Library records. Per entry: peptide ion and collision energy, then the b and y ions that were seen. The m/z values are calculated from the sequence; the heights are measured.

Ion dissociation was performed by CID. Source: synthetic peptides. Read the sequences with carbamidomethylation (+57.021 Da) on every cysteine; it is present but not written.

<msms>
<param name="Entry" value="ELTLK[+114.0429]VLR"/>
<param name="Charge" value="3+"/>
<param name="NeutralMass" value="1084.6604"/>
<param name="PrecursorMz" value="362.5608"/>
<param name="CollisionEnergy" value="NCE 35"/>
<mz_values>175.119 194.139 243.134 288.203 315.208 350.205 371.750 387.271 399.740 422.274 456.282 457.266</mz_values>
<intensity_values>11 8 7 71 100 26 13 96 2 15 10 4</intensity_values>
<ann>"y1" "y3++" "b2" "y2" "y4++" "b5++" "y5++" "y3" "b6++" "y6++" "b7++" "b4"</ann>
</msms>

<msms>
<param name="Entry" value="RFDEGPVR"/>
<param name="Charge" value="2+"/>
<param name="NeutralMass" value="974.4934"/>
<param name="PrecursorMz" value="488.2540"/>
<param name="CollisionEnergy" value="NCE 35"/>
<mz_values>175.119 303.138 304.177 351.664 371.240 401.198 410.203 419.204 428.262 548.246 557.304 605.268 672.331 702.321 801.389 819.400</mz_values>
<intensity_values>19 3 6 3 2 4 3 100 87 52 89 19 8 1 30 14</intensity_values>
<ann>"y1" "b5++" "b2" "b6++" "y3" "b7++" "y7++" "b3" "y4" "b4" "y5" "b5" "y6" "b6" "b7" "y7"</ann>
</msms>

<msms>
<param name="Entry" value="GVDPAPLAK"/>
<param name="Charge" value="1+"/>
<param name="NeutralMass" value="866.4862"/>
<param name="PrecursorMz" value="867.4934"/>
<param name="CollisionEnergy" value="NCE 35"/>
<mz_values>428.287 499.324 596.377 650.351 711.404 721.388</mz_values>
<intensity_values>33 2 100 5 4 13</intensity_values>
<ann>"y4" "y5" "y6" "b7" "y7" "b8"</ann>
</msms>

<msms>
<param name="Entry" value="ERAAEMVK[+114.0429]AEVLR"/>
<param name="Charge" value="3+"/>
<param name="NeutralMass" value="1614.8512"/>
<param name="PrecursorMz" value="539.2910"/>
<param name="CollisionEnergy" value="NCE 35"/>
<mz_values>175.119 286.151 288.203 294.179 344.658 357.188 387.271 394.192 415.248 428.225 464.782 515.261 516.314 530.303 550.779 557.268 587.351 594.824 615.301 630.342 664.835 665.861 688.308 721.377 743.912 787.377 829.489 928.557 1029.515</mz_values>
<intensity_values>6 3 13 1 2 3 23 4 62 6 26 31 42 23 2 22 100 1 9 2 4 5 32 9 2 64 25 2 1</intensity_values>
<ann>"y1" "b2" "y2" "y5++" "b6++" "b3" "y3" "b7++" "y6++" "b4" "y7++" "b8++" "y4" "y8++" "b9++" "b5" "y5" "y9++" "b10++" "y10++" "b11++" "y11++" "b6" "b12++" "y12++" "b7" "y6" "y7" "b8"</ann>
</msms>

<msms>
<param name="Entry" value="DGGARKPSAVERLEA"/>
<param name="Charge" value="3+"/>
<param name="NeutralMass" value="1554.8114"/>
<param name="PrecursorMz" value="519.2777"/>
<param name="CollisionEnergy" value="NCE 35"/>
<mz_values>173.056 230.077 332.182 341.685 358.701 385.201 420.720 437.735 457.215 470.254 486.261 488.283 550.309 585.310 612.826 617.325 628.359 663.878 669.368 682.363 692.389 716.394 720.900 733.889 787.431 874.463 971.516</mz_values>
<intensity_values>10 5 10 10 10 10 10 5 30 40 30 30 10 50 15 100 25 15 25 5 60 90 35 30 40 20 5</intensity_values>
<ann>"b2" "b3" "y3" "b7++" "y6++" "b8++" "b9++" "y8++" "b5" "b10++" "y9++" "y4" "y10++" "b6" "b12++" "y5" "y11++" "y12++" "b13++" "b7" "y13++" "y6" "y14++" "b14++" "y7" "y8" "y9"</ann>
</msms>

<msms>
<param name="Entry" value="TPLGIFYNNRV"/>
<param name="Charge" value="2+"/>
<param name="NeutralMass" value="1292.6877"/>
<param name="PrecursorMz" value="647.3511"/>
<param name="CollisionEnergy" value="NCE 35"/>
<mz_values>199.108 274.187 312.192 333.172 369.213 388.230 406.706 463.248 482.297 491.759 502.273 548.301 588.812 596.827 629.366 665.337 792.429 812.405 906.472 925.489 982.510 1020.515 1095.595 1192.647</mz_values>
<intensity_values>3 1 7 3 11 7 2 6 16 5 12 14 19 31 100 26 11 64 14 13 20 3 6 1</intensity_values>
<ann>"b2" "y2" "b3" "y5++" "b4" "y3" "y6++" "y7++" "b5" "y8++" "y4" "y9++" "b10++" "y10++" "b6" "y5" "b7" "y6" "b8" "y7" "y8" "b9" "y9" "y10"</ann>
</msms>